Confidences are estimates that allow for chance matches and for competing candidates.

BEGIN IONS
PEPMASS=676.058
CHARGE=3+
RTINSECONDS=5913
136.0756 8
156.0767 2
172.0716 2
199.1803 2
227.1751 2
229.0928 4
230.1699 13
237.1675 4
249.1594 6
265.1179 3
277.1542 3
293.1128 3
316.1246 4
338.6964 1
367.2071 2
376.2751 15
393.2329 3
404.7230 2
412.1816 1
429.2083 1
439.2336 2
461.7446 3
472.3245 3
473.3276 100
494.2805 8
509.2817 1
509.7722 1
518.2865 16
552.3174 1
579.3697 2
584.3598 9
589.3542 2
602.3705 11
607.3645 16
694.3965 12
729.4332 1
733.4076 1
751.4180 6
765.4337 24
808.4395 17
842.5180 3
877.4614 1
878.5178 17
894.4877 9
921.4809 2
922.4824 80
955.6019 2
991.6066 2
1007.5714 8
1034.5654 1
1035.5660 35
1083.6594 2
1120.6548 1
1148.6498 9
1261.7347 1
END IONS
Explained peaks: 376.2751 is y1 +K[TMT6plex], 473.3276 is y2 +P, 237.1675 is y2++, 602.3705 is y3 +E, 765.4337 is y4 +Y, 878.5178 is y5 +I, 991.6066 is y6 +I, 393.2329 is b1 +[TMT6plex]-Y, 494.2805 is b2 +T, 607.3645 is b3 +I, 694.3965 is b4 +S, 751.4180 is b5 +G, 808.4395 is b6 +G, 922.4824 is b7 +N, 1035.5660 is b8 +L, 1148.6498 is b9 +I, 1261.7347 is b10 +I, 584.3598 is y3-H2O, 589.3542 is b3-H2O, 733.4076 is b5-H2O, 579.3697 is a3, 894.4877 is a7, 1007.5714 is a8, 1120.6548 is a9, 172.0716 is internal GN, 199.1803 is internal LI-CO, 227.1751 is internal LI, 229.0928 is internal GGN, 249.1594 is internal IY-CO, 265.1179 is internal YE-CO, 277.1542 is internal IY, 293.1128 is internal YE, 316.1246 is internal SGGN, 136.0756 is imm(Y), 230.1699 is cleaved tag
Peptide: [TMT6plex]-YTISGGNLIIYEPK[TMT6plex]
Posterior probability: 99%
Elemental formula: C89[13C]8H154N18[15N]2O26
Calculated monoisotopic mass: 2025.1552 Da
Matched intensity: 90%
Bonds covered: 13 of 13
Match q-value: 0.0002
Stretches of unproven order: none
Likely co-fragmented peptide: [TMT6plex]-LLESGIIQIH, 2+, precursor 676.41. Ions: 156.0767 is y1, 729.4332 is b5, 842.5180 is b6, 955.6019 is b7, 1083.6594 is b8

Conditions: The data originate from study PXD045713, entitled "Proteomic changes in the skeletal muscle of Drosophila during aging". The sample was sourced from Drosophila melanogaster. The study asks how the skeletal muscle proteome of Drosophila changes with age, as part of work on the ubiquitin-conjugating enzyme UBE2D/eff in proteostasis. Thoraces from young (1-week) and old (8-week) male w1118 flies (5 biological replicates each) were TMT-labelled, pooled and fractionated, so every run holds all samples. Experimental condition: run type: fraction series; strain: w1118; material: thorax (skeletal muscle), male; mixed conditions: age 1 week and 8 weeks; fraction: 1. Digest: trypsin. Fragmentation: HCD; instrument: Orbitrap Fusion.